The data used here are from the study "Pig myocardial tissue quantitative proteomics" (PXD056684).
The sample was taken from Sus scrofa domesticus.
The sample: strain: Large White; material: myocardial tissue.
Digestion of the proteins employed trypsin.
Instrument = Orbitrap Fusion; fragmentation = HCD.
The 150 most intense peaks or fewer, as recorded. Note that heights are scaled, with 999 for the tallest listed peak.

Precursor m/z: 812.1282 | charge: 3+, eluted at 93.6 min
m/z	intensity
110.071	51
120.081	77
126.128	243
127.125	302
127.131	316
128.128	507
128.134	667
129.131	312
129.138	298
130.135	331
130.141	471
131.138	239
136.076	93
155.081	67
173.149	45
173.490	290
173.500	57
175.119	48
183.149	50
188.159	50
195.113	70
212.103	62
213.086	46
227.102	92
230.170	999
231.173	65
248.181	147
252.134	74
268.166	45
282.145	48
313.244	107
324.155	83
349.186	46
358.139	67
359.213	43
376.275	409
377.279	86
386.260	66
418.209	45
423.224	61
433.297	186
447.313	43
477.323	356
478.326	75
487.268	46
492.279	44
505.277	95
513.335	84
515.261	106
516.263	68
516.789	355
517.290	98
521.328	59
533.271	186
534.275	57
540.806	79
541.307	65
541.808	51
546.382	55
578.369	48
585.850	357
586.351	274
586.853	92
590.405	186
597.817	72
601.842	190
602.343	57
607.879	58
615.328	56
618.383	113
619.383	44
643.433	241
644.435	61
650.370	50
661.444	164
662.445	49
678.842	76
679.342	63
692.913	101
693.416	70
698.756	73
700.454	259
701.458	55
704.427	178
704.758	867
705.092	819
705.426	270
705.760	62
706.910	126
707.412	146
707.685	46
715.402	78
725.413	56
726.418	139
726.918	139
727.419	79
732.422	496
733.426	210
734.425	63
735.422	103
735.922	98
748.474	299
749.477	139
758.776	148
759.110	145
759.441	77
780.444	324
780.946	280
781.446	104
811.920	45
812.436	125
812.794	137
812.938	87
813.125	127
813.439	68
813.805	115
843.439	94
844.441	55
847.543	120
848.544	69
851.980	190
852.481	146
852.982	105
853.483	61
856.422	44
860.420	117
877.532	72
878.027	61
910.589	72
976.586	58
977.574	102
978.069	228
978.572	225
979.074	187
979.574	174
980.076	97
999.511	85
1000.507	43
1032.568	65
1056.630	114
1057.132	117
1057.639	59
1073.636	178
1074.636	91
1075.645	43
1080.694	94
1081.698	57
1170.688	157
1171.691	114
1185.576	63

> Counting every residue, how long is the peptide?
Peptide length = 19 residues.

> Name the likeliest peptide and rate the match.
NPYK[+229.1629]PPGPPSPPEVSAITK[+229.1629]
Assignment confidence: 99%

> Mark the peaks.
230.170 (tag ion) | 128.134 (reporter) | 128.128 (reporter) | 732.422 (b4+) | 130.141 (reporter) | 376.275 (y1+) | 585.850 (y9++) | 477.323 (y2+) | 130.135 (reporter) | 127.131 (reporter) | 129.131 (reporter) | 127.125 (reporter) | 748.474 (y5+) | 129.138 (reporter) | 586.351 (y9++ iso1) | 126.128 (reporter) | 643.433 (y4-H2O+) | 131.138 (reporter) | 733.426 (b4+ iso1) | 851.980 (y15++) | 533.271 (internal-PPGPPS) | 590.405 (y3+) | 1073.636 (y8+) | 704.427 (a4+) | 661.444 (y4+) | 1170.688 (y9+) | 852.481 (y15++ iso1) | 726.418 (y12++) | 726.918 (y12++ iso1) | 749.477 (y5+ iso1) | 847.543 (y6+) | 1171.691 (y9+ iso1) | 618.383 (internal-PYK[+229.1629]) | 852.982 (y15++ iso2) | 136.076 (imm(Y)) | 586.853 (y9++ iso2) | 1074.636 (y8+ iso1) | 377.279 (y1+ iso1) | 324.155 (internal-PPE) | 727.419 (y12++ iso2) | 540.806 (b8++) | 715.402 (b4-NH3+) | 478.326 (y2+ iso1) | 252.134 (internal-PPG) | 848.544 (y6+ iso1) | 358.139 (b3-NH3+) | 231.173 (tag ion iso1) | 541.307 (b8++ iso1) | 734.425 (b4+ iso2) | 212.103 (b2+) | 423.224 (internal-PPEV) | 853.483 (y15++ iso3) | 644.435 (y4-H2O+ iso1) | 976.586 (y7+) | 534.275 (internal-PPGPPS iso1) | 541.808 (b8++ iso2) | 662.445 (y4+ iso1) | 282.145 (internal-PPS) | 349.186 (internal-PPGP) | 619.383 (internal-PYK[+229.1629] iso1) | 492.279 (b7++) | 1075.645 (y8+ iso2)

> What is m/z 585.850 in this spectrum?
Identity of m/z 585.850: y9++ - the last 9 residues (PPEVSAITK), charge 2+.